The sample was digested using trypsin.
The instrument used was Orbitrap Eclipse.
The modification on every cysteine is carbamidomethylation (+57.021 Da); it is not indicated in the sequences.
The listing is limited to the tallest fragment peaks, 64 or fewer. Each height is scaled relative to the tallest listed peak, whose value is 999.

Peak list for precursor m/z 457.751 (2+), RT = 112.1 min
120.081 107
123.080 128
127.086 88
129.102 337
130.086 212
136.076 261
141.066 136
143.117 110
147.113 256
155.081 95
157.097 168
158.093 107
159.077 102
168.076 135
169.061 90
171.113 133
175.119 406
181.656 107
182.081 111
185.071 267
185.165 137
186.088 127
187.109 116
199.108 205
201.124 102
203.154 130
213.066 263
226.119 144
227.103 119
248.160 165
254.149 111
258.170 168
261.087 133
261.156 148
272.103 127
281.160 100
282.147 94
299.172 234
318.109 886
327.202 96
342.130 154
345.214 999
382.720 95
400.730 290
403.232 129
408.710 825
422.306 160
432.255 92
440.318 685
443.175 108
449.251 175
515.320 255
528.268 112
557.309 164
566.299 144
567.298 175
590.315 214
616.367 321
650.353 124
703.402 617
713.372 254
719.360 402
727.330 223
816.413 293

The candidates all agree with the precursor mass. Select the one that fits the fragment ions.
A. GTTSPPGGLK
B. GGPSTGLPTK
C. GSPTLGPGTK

B, namely GGPSTGLPTK. Tally of matched b and y ions: 2 for A, 7 for B and 2 for C.

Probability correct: 0.99
Ions assigned: 129.102 -> y1-H2O, 130.086 -> y1-NH3, 147.113 -> y1, 248.160 -> y2, 327.202 -> y3-H2O, 345.214 -> y3, 400.730 -> y8^2+, 515.320 -> y5, 616.367 -> y6, 703.402 -> y7